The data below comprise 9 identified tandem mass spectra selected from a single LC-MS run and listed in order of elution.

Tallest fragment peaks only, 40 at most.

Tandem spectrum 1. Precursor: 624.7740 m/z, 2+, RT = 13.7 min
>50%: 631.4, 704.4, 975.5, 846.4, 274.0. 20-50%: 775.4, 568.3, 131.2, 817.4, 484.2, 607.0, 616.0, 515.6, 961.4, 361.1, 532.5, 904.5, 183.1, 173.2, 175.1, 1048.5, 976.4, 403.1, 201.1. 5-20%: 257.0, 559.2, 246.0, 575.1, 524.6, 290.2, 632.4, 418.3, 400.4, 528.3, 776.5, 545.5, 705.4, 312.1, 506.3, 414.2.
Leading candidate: LC[Carbamidomethyl]EAAGYGHDR
Confidence: 99%
Formula: C51H77N17O18S; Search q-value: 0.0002; From protein: Histidine--tRNA ligase (hisS, A0AAX3WJ73); Precursor neutral mass: 1247.533 Da
Peaks accounted for: y1 at 175.1, b2 at 274.0, y2 at 290.2, b3 at 403.1, y4 at 484.2, y10^2 at 568.3, precursor-H2O^2 at 616.0, y6 at 704.4, y6 13C at 705.4, y7 at 775.4, y7 13C at 776.5, y8 at 846.4, y9 at 975.5, y9 13C at 976.4

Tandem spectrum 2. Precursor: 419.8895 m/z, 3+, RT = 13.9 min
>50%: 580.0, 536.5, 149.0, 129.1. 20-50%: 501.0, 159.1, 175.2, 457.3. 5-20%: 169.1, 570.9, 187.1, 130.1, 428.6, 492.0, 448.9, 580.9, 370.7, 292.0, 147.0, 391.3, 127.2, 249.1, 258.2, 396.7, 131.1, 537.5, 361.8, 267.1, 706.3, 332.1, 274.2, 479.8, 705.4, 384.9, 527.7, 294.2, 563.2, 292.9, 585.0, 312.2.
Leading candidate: VSASGPEAERVR
Confidence: 99%
Formula: C51H88N18O19; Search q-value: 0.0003; Precursor neutral mass: 1256.647 Da
Peaks accounted for: a2 at 159.1, b2-H2O at 169.1, y1 at 175.2, b2 at 187.1, b3 at 258.2, y2 at 274.2, y8^2 at 457.3, y9^2 at 501.0, y10^2 at 536.5, y11^2 at 580.0

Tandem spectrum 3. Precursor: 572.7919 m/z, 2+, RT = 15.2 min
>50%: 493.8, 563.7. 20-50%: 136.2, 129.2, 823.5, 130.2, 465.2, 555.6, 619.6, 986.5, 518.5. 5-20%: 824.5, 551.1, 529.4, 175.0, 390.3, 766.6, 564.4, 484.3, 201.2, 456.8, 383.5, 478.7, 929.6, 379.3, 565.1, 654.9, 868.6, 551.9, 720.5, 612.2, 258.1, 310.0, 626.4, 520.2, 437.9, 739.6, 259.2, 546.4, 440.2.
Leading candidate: SAYGFTQSKR
Confidence: 99%
Formula: C50H77N15O16; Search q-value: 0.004; From protein: ATP-dependent Clp protease ATP-binding subunit ClpA (clpA, A0A1S1P5W2); Precursor neutral mass: 1143.569 Da
Peaks accounted for: imm. Y at 136.2, y1 at 175.0, b4 at 379.3, y3 at 390.3, y8^2 at 493.8, y4 at 518.5, y9^2 at 529.4, precursor-H2O^2 at 563.7, y5 at 619.6, y6 at 766.6, y7 at 823.5, y8 at 986.5

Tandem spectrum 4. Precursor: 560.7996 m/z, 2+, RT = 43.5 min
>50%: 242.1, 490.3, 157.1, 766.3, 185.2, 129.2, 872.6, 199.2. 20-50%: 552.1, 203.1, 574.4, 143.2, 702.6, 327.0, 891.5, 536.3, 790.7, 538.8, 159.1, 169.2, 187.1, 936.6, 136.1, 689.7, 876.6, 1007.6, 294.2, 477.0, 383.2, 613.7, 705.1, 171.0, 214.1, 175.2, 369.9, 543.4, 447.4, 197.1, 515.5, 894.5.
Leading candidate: IAGITEEIM[Oxidation]K
Confidence: 99%
Formula: C48H85N11O17S; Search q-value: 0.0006; From protein: Polyribonucleotide nucleotidyltransferase (pnp, A9W8P8); Precursor neutral mass: 1119.585 Da
Peaks accounted for: a2 at 157.1, b2 at 185.2, a3 at 214.1, b3 at 242.1, y2 at 294.2, y4 at 536.3, precursor-H2O^2 at 552.1, y6 at 766.3, y8 at 936.6, y9 at 1007.6

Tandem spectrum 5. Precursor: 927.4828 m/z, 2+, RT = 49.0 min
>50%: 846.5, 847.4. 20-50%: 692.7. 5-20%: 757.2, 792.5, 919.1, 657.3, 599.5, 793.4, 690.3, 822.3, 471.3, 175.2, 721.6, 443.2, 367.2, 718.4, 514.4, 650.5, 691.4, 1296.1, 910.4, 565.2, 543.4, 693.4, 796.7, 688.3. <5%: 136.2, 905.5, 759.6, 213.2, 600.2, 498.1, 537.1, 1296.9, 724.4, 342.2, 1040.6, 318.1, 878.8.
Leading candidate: VIEEAPSPLLDEETRR
Confidence: 90%
Formula: C79H132N22O29; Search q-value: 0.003; Precursor neutral mass: 1852.951 Da
Peaks accounted for: y1 at 175.2, b2 at 213.2, b3 at 342.2, a4 at 443.2, b4 at 471.3, a5 at 514.4, y4-H2O at 543.4, y10-H2O^2 at 599.5, y11^2 at 657.3, y5 at 690.3, y12^2 at 692.7, y13^2 at 757.2

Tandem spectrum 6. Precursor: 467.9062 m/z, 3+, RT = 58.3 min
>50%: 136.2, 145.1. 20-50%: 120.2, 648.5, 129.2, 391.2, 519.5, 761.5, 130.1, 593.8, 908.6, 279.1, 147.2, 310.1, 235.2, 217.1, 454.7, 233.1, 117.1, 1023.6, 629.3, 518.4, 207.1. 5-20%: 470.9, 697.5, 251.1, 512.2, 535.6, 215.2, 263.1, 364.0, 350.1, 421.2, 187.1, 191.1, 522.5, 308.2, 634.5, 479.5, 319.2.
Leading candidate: SGAYDFIEKPFK
Confidence: 99%
Formula: C67H96N14O19; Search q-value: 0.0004; From protein: Two component, sigma54 specific, transcriptional regulator, Fis family (Mchl_3050, B7KRF2); Precursor neutral mass: 1400.697 Da
Peaks accounted for: a2 at 117.1, imm. F at 120.2, y1-H2O at 129.2, imm. Y at 136.2, b2 at 145.1, y1 at 147.2, y3 at 391.2, y7^2 at 454.7, y8^2 at 512.2, y4 at 519.5, y9^2 at 593.8, y10^2 at 629.3, y5 at 648.5, y6 at 761.5, y7 at 908.6, y8 at 1023.6

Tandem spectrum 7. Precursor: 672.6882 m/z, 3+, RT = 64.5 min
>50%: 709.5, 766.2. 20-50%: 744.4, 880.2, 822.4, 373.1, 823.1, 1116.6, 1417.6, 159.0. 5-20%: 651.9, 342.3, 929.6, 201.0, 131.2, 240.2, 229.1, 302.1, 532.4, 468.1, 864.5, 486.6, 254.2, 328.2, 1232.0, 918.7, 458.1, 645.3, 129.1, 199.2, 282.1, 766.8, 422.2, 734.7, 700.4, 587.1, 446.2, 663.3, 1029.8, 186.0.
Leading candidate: ASVDLIDADSGEVVLEAGKK
Confidence: 99%
Formula: C86H146N22O33; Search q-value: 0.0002; From protein: DNA-directed RNA polymerase subunit beta (rpoB, A9W8N8); Precursor neutral mass: 2015.043 Da
Peaks accounted for: y1-H2O at 129.1, b2 at 159.0, b3-H2O at 240.2, b4 at 373.1, y8^2 at 422.2, b5-H2O at 468.1, y5 at 532.4, y17^3 or b12^2 at 587.1, y6 at 645.3, y13^2 at 651.9, y14-H2O^2 at 700.4, y14^2 at 709.5, y7 at 744.4, y15^2 at 766.2, y16^2 at 822.4, y17^2 at 880.2, y18^2 at 929.6, y10 at 1029.8, y11 at 1116.6, y14 at 1417.6

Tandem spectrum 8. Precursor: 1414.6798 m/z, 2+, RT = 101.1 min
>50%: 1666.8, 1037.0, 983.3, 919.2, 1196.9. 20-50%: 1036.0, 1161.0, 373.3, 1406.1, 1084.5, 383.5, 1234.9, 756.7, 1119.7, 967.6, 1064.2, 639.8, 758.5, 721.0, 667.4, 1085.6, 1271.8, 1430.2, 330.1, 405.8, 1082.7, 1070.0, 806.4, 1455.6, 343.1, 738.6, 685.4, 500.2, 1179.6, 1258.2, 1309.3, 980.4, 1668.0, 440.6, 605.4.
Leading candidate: AENGDTAFLDKPESEEEEVFFALLK
Confidence: 90%
Formula: C127H190N28O45; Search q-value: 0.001; From protein: Adenosylhomocysteinase (ahcY, A9VYP7); Precursor neutral mass: 2827.345 Da
Peaks accounted for: y3 at 373.3, y12^2 at 721.0, y6 at 738.6, b8 at 806.4, b9 at 919.2, b20^2 at 1119.7, precursor-H2O^2 at 1406.1, y14 at 1666.8, y14 13C at 1668.0

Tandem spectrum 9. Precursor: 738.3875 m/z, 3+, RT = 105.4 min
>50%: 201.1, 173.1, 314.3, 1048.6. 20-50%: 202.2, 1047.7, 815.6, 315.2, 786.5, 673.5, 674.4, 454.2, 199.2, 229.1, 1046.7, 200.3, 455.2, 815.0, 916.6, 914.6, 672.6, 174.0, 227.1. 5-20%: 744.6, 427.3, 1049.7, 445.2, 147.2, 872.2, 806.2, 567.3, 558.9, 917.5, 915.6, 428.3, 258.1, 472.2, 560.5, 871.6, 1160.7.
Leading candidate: LDGISVPESWSQVAADVLAQK
Confidence: 90%
Formula: C98H157N25O33; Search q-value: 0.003; Precursor neutral mass: 2212.141 Da
Peaks accounted for: y1 at 147.2, a2 at 201.1, b2 at 229.1, a3 or y2-NH3 at 258.1, b6-H2O at 567.3, y6 at 673.5, y7 at 744.6, y15-H2O^2 at 806.2, y15^2 at 815.0, y8 at 815.6, y9 at 914.6, y9 13C at 915.6

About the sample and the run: Source organism: Methylorubrum extorquens PA1. Conditions of this sample: strain: PA1; material: bacterial cells. Proteolytic enzyme: trypsin. The spectra come from Orbitrap Fusion, and fragmentation was by HCD. Fragment tolerance: 0.5 m/z.